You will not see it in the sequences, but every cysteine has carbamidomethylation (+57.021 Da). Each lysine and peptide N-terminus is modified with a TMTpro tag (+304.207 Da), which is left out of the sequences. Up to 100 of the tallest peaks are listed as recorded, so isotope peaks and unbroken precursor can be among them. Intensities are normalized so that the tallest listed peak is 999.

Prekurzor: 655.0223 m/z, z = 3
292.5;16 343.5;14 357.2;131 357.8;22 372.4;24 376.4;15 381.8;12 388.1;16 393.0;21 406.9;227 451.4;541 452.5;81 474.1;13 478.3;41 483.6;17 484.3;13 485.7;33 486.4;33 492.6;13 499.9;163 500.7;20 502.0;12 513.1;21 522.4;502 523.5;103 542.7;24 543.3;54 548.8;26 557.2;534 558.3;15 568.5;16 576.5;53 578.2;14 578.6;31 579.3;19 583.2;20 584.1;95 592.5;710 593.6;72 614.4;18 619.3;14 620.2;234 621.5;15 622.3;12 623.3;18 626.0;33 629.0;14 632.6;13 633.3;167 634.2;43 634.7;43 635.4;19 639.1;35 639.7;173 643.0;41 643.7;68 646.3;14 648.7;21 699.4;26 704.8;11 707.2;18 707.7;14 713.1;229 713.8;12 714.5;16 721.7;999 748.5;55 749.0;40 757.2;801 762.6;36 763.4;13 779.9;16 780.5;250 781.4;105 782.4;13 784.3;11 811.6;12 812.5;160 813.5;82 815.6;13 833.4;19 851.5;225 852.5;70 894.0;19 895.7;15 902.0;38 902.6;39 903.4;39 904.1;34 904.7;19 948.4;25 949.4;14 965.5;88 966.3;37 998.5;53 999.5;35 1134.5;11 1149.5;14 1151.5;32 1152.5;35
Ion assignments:
y1 +K: 451.4
y2 +A: 522.4
y4 +EE: 780.5
y5 +A: 851.5
y6 +N: 965.5
y7²⁺ +W: 576.5
y8²⁺ +V: 626.0
b4²⁺: 357.2
b5 +V: 812.5
b5²⁺: 406.9
b6 +W: 998.5
b6²⁺: 499.9
b7²⁺ +N: 557.2
b8²⁺ +A: 592.5
b10²⁺ +EE: 721.7
b11²⁺ +A: 757.2
y3-H2O: 633.3
y1 13C: 452.5
y2 13C: 523.5
y3-H2O 13C: 634.2
y4 13C: 781.4
b5 13C: 813.5
y5 13C: 852.5
b6 13C: 999.5
Match: AHAEVWNAEEAK
Confidence: confident, 99%
Lower-ranked matches: n/a
Modifications: only the fixed ones; Elemental formula: C75[13C]14H137N19[15N]4O26; Calculated mass: 1962.0456 Da; Matched intensity: 72%; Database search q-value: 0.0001; Measured neutral mass: 1962.045 Da; Order taken from the database: A1-E4

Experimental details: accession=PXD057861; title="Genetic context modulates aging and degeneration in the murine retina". The analysed material came from Mus musculus. Half retinas extracted in methanol:acetonitrile:water, protein pellets resolubilized, reduced, alkylated, trypsin digested, C18 cleaned, TMTpro 16-plex labelled with pooled carrier; nanoLC 180 min on Orbitrap Eclipse with FAIMS, SPS MS3 real-time search, positive mode. Digestion of the proteins employed trypsin. Mass spectrometer Orbitrap Eclipse, fragmentation CID. Low-resolution MS/MS; allow 0.5 m/z on fragment masses.